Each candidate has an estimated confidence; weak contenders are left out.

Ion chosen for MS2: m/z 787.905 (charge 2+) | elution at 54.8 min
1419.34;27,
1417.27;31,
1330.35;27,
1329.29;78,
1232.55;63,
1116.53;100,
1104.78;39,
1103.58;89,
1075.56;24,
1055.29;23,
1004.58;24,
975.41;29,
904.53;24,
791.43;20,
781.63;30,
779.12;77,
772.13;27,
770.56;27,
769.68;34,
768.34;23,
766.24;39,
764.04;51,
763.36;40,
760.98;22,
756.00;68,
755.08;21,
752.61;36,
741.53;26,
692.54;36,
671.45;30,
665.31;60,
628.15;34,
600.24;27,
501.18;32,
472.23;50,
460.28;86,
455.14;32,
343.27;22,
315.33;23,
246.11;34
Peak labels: nothing assigned
What it could be: no peptide assigned

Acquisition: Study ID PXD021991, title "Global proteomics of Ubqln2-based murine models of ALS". Organisms in this study: Homo sapiens and Mus musculus. Sample conditions: material: hippocampus; tmt channels: Ubqln2 knockout and wild type littermates mixed; method: TMT10-plex SPS-MS3, Orbitrap Fusion; fraction: 2. Enzyme: trypsin. Fragmented by CID. The fragment scans are low resolution (about ±0.5 m/z).